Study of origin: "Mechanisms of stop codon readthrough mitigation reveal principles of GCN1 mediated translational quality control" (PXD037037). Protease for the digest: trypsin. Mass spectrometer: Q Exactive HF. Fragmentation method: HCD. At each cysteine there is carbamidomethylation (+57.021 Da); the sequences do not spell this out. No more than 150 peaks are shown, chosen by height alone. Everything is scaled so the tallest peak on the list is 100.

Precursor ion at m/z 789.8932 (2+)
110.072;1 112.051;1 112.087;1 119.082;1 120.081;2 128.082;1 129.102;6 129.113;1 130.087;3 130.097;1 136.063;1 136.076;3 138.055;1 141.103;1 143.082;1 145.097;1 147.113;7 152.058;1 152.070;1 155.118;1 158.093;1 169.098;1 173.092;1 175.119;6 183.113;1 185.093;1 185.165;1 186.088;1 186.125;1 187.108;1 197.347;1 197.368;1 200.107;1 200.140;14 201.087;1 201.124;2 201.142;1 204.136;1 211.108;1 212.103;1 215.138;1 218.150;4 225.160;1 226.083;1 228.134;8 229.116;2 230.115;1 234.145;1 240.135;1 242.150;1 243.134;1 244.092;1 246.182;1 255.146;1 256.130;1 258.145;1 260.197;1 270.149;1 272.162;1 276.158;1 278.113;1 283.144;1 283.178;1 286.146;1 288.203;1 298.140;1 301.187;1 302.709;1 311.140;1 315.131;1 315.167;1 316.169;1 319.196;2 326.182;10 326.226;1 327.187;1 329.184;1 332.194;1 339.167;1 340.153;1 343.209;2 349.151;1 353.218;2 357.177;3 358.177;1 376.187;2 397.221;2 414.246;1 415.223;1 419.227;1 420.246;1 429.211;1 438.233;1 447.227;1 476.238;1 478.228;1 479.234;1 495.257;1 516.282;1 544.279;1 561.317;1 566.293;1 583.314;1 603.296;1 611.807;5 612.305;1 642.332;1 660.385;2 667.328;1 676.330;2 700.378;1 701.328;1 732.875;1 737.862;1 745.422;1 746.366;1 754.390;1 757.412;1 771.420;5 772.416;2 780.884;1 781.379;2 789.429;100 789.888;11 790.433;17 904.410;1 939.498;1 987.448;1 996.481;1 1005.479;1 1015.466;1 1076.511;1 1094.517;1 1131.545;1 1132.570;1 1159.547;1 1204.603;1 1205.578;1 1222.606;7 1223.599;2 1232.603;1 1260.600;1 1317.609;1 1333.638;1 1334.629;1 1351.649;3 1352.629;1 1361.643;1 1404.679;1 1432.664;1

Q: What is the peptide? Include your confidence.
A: NIEPADREAYTTAK 99%

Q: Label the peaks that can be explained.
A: a2 200.140 | precursor++ 789.888 | b2 228.134 | y11 1222.606 | y1 147.113 | y1-H2O 129.102 | y11++ 611.807 | y2 218.150 | y1-NH3 130.087 | y12 1351.649 | Imm-Y 136.076 | b3 357.177 | y2-NH3 201.124 | y3 319.196 | precursor-NH3++ 781.379 | y11 iso1 1223.599 | y12++ 676.330 | internal-PA 169.098 | y11++ iso1 612.305 | b10 1159.547 | internal-PA-CO 141.103 | b3 iso1 358.177 | y4 420.246 | y11-NH3++ 603.296 | y11-NH3 1205.578 | a13 1404.679 | precursor-H2O++ 780.884 | b2-NH3 211.108 | Imm-R-NH3 112.087 | y12-H2O 1333.638 | b13 1432.664 | a10 1131.545 | b12 1361.643 | internal-EPA 298.140 | b3-NH3 340.153 | y8 939.498 | y11-H2O 1204.603 | internal-IE-CO 215.138 | y12-H2O++ 667.328 | internal-IE 243.134 | internal-TA 173.092 | Imm-R 129.113 | b3-H2O 339.167 | y3-H2O 301.187 | internal-EA 201.087 | a2 iso1 201.142 | internal-TA-CO 145.097 | b9 996.481 | y5 583.314 | a3 329.184 | y13++ 732.875

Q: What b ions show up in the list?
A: b2, b3, b9, b10, b12 and b13.

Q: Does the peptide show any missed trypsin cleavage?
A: The enzyme failed to cut after R7, giving a count of 1.

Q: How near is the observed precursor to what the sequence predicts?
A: Computed m/z 789.8916, giving +2.1 ppm error.